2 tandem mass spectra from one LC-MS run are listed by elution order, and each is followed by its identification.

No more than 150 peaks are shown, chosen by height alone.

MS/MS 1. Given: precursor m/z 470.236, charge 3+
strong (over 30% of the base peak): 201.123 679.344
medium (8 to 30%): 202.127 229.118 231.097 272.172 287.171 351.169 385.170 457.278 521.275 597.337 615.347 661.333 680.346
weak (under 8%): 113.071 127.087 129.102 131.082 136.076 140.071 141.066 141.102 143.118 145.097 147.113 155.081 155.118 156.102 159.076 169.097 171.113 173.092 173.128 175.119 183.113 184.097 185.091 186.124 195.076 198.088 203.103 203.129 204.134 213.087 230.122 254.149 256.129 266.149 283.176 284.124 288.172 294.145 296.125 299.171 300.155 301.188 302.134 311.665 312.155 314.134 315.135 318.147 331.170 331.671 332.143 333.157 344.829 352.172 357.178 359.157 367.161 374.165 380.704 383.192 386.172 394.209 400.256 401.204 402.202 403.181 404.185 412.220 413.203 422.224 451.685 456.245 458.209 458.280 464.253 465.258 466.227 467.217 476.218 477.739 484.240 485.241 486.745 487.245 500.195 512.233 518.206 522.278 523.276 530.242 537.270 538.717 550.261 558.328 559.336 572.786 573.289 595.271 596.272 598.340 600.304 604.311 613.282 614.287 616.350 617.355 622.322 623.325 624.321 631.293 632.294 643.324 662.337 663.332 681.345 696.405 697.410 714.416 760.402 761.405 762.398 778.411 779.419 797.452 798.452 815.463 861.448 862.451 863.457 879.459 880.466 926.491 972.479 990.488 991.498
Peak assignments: 147.113 y1+ +K; 204.134 y2+ +G; 351.169 y3+ +M(ox); 464.253 y4+ +I; 521.275 y5+ +G; 622.322 y6+ +T; 311.665 y6++; 679.344 y7+ +G; 778.411 y8+ +V; 879.459 y9+ +T; 229.118 b2+ +DI; 300.155 b3+ +A; 401.204 b4+ +T; 530.242 b5+ +E; 631.293 b6+ +T; 129.102 y1-H2O+; 186.124 y2-H2O+; 287.171 y3-CH4SO+; 333.157 y3-H2O+; 400.256 y4-CH4SO+; 457.278 y5-CH4SO+; 558.328 y6-CH4SO+; 604.311 y6-H2O+; 615.347 y7-CH4SO+; 661.333 y7-H2O+; 331.170 y7-H2O++; 714.416 y8-CH4SO+; 760.402 y8-H2O+; 380.704 y8-H2O++; 815.463 y9-CH4SO+; 861.448 y9-H2O+; 990.488 y10-H2O+; 383.192 b4-H2O+; 512.233 b5-H2O+; 613.282 b6-H2O+; 201.123 a2+; 131.082 GT-CO internal; 141.066 GT-H2O internal; 143.118 GI-CO internal; 145.097 AT-CO internal; 155.081 AT-H2O internal; 159.076 GT internal; 171.113 GI internal; 173.092 AT internal; 203.103 TE-CO internal; 213.087 TE-H2O internal; 231.097 TE internal; 284.124 ATE-H2O internal; 302.134 ATE internal; 314.134 TET-H2O internal; 318.147 GIM(ox) internal; 332.143 TET internal; 403.181 ATET internal; 202.127 a2+ isotope; 203.129 a2+ 2nd isotope; 230.122 b2+ isotope; 288.172 y3-CH4SO+ isotope; 315.135 TET-H2O internal isotope; 331.671 y7-H2O++ isotope; 352.172 y3+ isotope; 404.185 ATET internal isotope; 458.280 y5-CH4SO+ isotope; 465.258 y4+ isotope; 522.278 y5+ isotope; 559.336 y6-CH4SO+ isotope; 614.287 b6-H2O+ isotope; 616.350 y7-CH4SO+ isotope; 617.355 y7-CH4SO+ 2nd isotope; 623.325 y6+ isotope; 632.294 b6+ isotope; 662.337 y7-H2O+ isotope; 680.346 y7+ isotope; 681.345 y7+ 2nd isotope; 761.405 y8-H2O+ isotope; 779.419 y8+ isotope; 862.451 y9-H2O+ isotope; 863.457 y9-H2O+ 2nd isotope; 880.466 y9+ isotope; 991.498 y10-H2O+ isotope
Rank 1: DIATETVGTGIM(ox)GK
Probability: 99%
Close rivals: none in contention
Bond coverage: 12 of 13

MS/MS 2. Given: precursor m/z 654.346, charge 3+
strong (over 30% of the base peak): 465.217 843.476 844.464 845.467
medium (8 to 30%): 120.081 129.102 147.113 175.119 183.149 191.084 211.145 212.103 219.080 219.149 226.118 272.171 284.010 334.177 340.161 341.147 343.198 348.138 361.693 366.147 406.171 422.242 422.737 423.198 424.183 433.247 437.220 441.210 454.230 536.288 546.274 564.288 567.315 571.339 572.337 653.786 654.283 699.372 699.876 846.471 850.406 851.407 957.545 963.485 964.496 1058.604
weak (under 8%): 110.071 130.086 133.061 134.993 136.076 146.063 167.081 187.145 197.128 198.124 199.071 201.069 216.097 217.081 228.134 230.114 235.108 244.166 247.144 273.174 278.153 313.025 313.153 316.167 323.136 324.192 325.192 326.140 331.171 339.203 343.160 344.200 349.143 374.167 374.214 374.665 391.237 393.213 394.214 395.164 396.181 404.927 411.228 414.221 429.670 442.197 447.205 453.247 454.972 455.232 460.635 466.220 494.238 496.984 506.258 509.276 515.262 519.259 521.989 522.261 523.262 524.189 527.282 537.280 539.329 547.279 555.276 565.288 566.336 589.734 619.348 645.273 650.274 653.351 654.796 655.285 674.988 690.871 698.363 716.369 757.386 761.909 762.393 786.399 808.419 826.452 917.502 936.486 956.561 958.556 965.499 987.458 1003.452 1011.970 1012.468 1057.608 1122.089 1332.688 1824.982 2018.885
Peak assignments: 147.113 y1+ +K; 278.153 y2+ +M; 391.237 y3+ +I; 506.258 y4+ +N(deam); 619.348 y5+ +L; 374.214 y6++ +Q; 844.464 y7+ +P; 422.737 y7++; 957.545 y8+ +L; 1058.604 y9+ +T; 699.372 y12++ +PNQ; 219.080 b2+ +MS; 366.147 b3+ +F; 465.217 b4+ +V; 564.288 b5+ +V; 129.102 y1-H2O+; 130.086 y1-NH3+; 414.221 y7-NH3++; 690.871 y12-NH3++; 201.069 b2-H2O+; 348.138 b3-H2O+; 447.205 b4-H2O+; 546.274 b5-H2O+; 987.458 b9-NH3+; 191.084 a2+; 437.220 a4+; 536.288 a5+; 316.167 SFV-H2O internal; 334.177 SFV internal; 339.203 LPQ internal; 340.161 PNQ internal; 343.198 QTL internal; 433.247 SFVV internal; 441.210 PNQT internal; 454.230 PQLN(deam) internal; 567.315 PQLN(deam)I internal; 120.081 F immonium; 344.200 QTL internal isotope; 349.143 b3-H2O+ isotope; 455.232 PQLN(deam) internal isotope; 466.220 b4+ isotope; 547.279 b5-H2O+ isotope; 565.288 b5+ isotope; 699.876 y12++ isotope; 845.467 y7+ isotope; 846.471 y7+ 2nd isotope; 958.556 y8+ isotope
Rank 1: MSFVVPNQTLPQLN(deam)IMK
Probability: 95%
Close rivals: none in contention
Bond coverage: 13 of 16

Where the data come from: This sample is of Homo sapiens origin. For digestion, trypsin was used. Peptides were fragmented with HCD.